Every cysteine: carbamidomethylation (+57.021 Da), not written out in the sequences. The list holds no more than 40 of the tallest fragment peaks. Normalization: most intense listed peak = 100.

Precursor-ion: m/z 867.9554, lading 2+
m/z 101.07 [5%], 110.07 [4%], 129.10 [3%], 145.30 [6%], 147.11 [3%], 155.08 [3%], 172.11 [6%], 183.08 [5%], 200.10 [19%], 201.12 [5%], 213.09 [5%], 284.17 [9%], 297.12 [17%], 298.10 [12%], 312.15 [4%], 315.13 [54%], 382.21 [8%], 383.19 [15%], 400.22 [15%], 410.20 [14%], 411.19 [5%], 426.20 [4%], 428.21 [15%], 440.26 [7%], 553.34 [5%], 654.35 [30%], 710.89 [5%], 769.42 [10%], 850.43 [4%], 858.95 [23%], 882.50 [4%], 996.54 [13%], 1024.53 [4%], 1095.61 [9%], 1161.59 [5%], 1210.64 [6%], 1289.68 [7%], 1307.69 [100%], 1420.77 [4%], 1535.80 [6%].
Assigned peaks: 101.07 [a1], 110.07 [imm H], 129.10 [y1-H2O], 147.11 [y1], 172.11 [a2], 183.08 [b2-NH3], 200.10 [b2], 201.12 [internal-LS], 213.09 [internal-PD], 284.17 [y2], 297.12 [b3-H2O], 298.10 [b3-NH3], 312.15 [internal-PDV], 315.13 [b3], 400.22 [a4], 410.20 [b4-H2O], 411.19 [b4-NH3], 426.20 [internal-PDVN], 428.21 [b4], 440.26 [y4], 553.34 [y5], 654.35 [y12 2+], 710.89 [y13 2+], 769.42 [y7], 858.95 [parent-H2O 2+], 882.50 [y8], 996.54 [y9], 1095.61 [y10], 1210.64 [y11], 1289.68 [y12-H2O], 1307.69 [y12], 1420.77 [y13], 1535.80 [y14]
Leading candidate: QADIPDVNLSELGVHK, 99%
Theoretical neutral mass: 1733.8948 Da
Intensity explained: 91%
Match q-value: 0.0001
Protein: Phosphoglucomutase 1, chloroplastic (PGM1, A0A2R6W0K6)
Location: 253-268
Organism: Marchantia polymorpha
Precursor neutral mass: 1733.896 Da

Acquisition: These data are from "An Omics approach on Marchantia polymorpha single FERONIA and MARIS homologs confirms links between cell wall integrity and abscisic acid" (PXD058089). Species: Marchantia polymorpha. Enzyme: trypsin. Acquisition: HCD on Q Exactive Plus.